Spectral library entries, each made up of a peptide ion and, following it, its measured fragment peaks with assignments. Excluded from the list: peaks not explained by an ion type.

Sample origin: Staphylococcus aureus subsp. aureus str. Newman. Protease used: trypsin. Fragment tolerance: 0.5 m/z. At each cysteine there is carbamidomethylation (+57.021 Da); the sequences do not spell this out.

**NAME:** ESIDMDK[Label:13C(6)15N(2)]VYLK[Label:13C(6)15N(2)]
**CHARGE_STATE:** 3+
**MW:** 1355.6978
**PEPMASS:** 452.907
514.26 / 999 [y8²⁺], 431.44 / 259 [y3], 570.70 / 149 [y9²⁺], 391.27 / 90 [y6²⁺],
530.51 / 75 [y4], 312.22 / 48 [b3-H2O], 268.29 / 31 [y2], 155.19 / 29 [y1],
137.13 / 21 [y1-H2O]
Probability: 0.99

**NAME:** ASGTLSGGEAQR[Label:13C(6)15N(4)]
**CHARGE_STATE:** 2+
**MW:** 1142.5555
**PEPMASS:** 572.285
714.43 / 999 [y7], 563.28 / 965 [prec-H2O²⁺], 627.39 / 586 [y6], 827.53 / 306 [y8],
412.27 / 255 [b5-H2O], 430.31 / 181 [b5], 499.32 / 166 [b6-H2O], 384.25 / 153 [y3],
493.26 / 112 [y10²⁺], 517.34 / 87 [b6], 959.59 / 64 [b11], 556.38 / 58 [b7-H2O],
317.20 / 52 [b4], 299.16 / 50 [b4-H2O], 742.35 / 46 [b9-H2O], 313.20 / 45 [y2],
402.29 / 43 [a5], 760.41 / 40 [b9], 985.66 / 37 [y10], 696.43 / 37 [y7-H2O],
813.49 / 28 [b10-H2O], 928.65 / 28 [y9], 185.11 / 27 [y1], 941.55 / 26 [b11-H2O],
613.44 / 20 [b8-H2O], 831.48 / 17 [b10], 715.58 / 16 [y7+i], 809.53 / 14 [y8-H2O],
960.50 / 11 [b11+i], 198.15 / 11 [b3-H2O]
Probability: 0.99